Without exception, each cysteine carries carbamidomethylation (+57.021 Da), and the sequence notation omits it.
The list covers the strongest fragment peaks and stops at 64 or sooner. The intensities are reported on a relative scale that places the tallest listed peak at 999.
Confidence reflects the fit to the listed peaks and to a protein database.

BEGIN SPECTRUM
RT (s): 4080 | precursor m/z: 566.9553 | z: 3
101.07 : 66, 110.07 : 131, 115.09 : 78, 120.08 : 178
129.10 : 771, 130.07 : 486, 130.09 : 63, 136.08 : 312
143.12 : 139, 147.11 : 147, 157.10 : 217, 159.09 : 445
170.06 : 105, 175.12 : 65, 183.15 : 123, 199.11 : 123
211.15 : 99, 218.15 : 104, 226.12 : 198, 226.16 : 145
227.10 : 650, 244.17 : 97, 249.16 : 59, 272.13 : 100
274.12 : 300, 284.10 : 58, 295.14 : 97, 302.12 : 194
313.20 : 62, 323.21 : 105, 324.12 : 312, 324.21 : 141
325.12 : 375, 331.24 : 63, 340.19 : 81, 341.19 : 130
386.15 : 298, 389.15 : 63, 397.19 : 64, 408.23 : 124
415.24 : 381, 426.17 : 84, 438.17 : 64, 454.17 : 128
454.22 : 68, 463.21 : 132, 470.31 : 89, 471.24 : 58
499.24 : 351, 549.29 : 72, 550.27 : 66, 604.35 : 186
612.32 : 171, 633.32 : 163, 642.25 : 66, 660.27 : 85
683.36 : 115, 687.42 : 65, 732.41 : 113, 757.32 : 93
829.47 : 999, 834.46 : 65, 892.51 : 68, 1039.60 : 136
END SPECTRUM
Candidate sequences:
1) GVDWSDPLPQCIIAK, probability 99%
PTMs: only the fixed ones | Chemical formula: C76H119N19O23S | Theoretical neutral mass: 1697.8447 Da | Precursor error: -0.4 ppm | Share of listed intensity explained: 45% | Bonds covered: 10 of 14 | Organism: Zalophus californianus
What each peak is: immonium Q at 101.07, a2 at 129.10, y1-NH3 at 130.09, y1 at 147.11, b2 at 157.10, immonium W at 159.09, y2 at 218.15, b3 at 272.13, y3 at 331.24, internal PQC at 386.15, internal DWS at 389.15, y7^2+ at 415.24, internal LPQC at 499.24, y5 at 604.35, internal PQCII at 612.32, b6-H2O at 642.25, b6 at 660.27, internal PQCIIA at 683.36, y6 at 732.41, b7 at 757.32, y7 at 829.47, y9 at 1039.60

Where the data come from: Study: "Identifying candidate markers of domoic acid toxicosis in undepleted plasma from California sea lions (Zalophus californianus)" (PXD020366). The specimen is from Zalophus californianus. Sample details: material: plasma, undepleted. Digestion enzyme: trypsin. Instrument for these spectra: Orbitrap Fusion Lumos.